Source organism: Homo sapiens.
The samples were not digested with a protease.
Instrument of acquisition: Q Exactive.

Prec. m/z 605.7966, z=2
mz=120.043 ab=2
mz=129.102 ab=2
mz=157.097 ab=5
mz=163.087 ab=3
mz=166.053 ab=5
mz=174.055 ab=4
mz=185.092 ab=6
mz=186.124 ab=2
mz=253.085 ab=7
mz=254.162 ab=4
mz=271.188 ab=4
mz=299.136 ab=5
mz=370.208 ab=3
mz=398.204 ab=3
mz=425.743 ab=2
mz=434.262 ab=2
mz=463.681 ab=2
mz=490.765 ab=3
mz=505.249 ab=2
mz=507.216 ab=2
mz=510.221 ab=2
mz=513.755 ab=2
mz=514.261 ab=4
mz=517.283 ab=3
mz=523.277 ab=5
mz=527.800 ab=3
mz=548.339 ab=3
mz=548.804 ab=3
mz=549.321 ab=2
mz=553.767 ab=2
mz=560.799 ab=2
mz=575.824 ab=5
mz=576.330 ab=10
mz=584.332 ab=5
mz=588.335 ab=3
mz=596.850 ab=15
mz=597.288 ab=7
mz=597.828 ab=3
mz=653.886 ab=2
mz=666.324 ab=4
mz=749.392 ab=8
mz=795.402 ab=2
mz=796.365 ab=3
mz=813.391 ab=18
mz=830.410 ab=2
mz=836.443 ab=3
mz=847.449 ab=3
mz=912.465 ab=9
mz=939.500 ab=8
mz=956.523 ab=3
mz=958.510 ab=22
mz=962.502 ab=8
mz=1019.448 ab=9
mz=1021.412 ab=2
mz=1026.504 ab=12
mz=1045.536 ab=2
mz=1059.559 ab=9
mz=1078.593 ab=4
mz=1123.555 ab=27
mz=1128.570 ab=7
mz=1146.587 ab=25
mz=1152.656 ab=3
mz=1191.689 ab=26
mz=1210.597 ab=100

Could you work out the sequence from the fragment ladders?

The precursor at m/z 605.7966 with charge 2+ has a neutral mass of 1209.579 Da.

y fragments, read from the C-terminus, starting with one water and one proton (19.018):
y1 166.053: +147.035 = M(+15.99)
y2 253.085: +87.032 = S
y4 510.221: +257.136 = a gap that could be A + W, or E + K, or R + T
y5 666.324: +156.103 = R
y6 813.391: +147.067 = F
y7 912.465: +99.074 = V
y8 1026.504: +114.039 = N
y9 1123.555: +97.051 = P
MH+ minus the last y ion: 87.03 = S

The b series goes from the N-terminus, and its starting value is a proton (1.007):
b2 185.092: +184.085 = a gap that could be P + S
b3 299.136: +114.044 = N
b4 398.204: +99.068 = V
b? 830.410: +432.206 = an unassigned stretch
b? 958.510: +128.100 = K
b? 1045.536: +87.026 = S
MH+ less water exceeds the last b ion by 147.04, corresponding to M(+15.99)

Across the two ladders, b 830.410 to the complement of y 510.221: 129.04 = E

Matched peptide: SPNVFREKSM[Oxidation]. Calculated mass: 1209.581 Da.

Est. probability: 99%
Marked peaks: 157.10 -> a2, 166.05 -> y1, 185.09 -> b2, 253.09 -> y2, 299.14 -> b3, 370.21 -> a4, 398.20 -> b4, 505.25 -> y8-NH3(2+), 510.22 -> y4, 513.76 -> y8(2+), 523.28 -> b9(2+), 553.77 -> y9-NH3(2+), 597.29 -> parent-NH3(2+), 666.32 -> y5, 749.39 -> y6-CH4SO, 796.37 -> y6-NH3, 813.39 -> y6, 830.41 -> b7, 912.47 -> y7, 958.51 -> b8, 962.50 -> y8-CH4SO, 1026.50 -> y8, 1045.54 -> b9, 1059.56 -> y9-CH4SO, 1123.56 -> y9